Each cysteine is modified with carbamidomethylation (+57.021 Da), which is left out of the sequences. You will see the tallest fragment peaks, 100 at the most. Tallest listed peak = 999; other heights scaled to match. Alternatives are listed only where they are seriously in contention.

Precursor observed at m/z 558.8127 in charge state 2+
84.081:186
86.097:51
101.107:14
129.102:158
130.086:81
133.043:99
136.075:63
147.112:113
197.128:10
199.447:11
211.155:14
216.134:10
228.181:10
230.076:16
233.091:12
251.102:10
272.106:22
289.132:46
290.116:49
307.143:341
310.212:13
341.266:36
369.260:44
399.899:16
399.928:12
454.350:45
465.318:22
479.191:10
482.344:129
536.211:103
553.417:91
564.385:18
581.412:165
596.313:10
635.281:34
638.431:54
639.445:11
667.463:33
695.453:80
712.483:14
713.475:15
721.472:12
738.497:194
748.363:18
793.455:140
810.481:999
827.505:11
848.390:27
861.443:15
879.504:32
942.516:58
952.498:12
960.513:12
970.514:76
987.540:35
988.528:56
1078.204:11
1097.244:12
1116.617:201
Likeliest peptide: RVILVGGDCK (prob. 99%)
Formula: C47H85N15O14S
Bond coverage: 9 of 9
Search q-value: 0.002
From protein: Venom protein (G4VTQ2)
Protein's organism: Schistosoma mansoni
Measured neutral mass: 1115.611 Da
Residues the ladder does not order: none
Peak identities: 810.481 b8; 307.143 y2; 1116.617 prec; 84.081 immonium K-NH3; 581.412 b5; 129.102 y1-H2O; 793.455 b8-NH3; 482.344 b4; 147.112 y1; 536.211 y5; 133.043 immonium C(cam); 553.417 a5; 130.086 y1-NH3; 695.453 b7; 970.514 b9; 942.516 a9; 638.431 b6; 86.097 immonium L/I; 290.116 y2-NH3; 289.132 y2-H2O; 454.350 a4; 369.260 b3; 341.266 a3; 635.281 y6; 667.463 a7; 465.318 b4-NH3; 564.385 b5-NH3; 748.363 y7; 230.076 GGD internal; 861.443 y8; 101.107 immonium K; 960.513 y9; 952.498 b9-H2O; 479.191 y4; 228.181 a2

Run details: Sample species: Schistosoma mansoni. enzyme=trypsin. The instrument in this experiment was Q Exactive HF.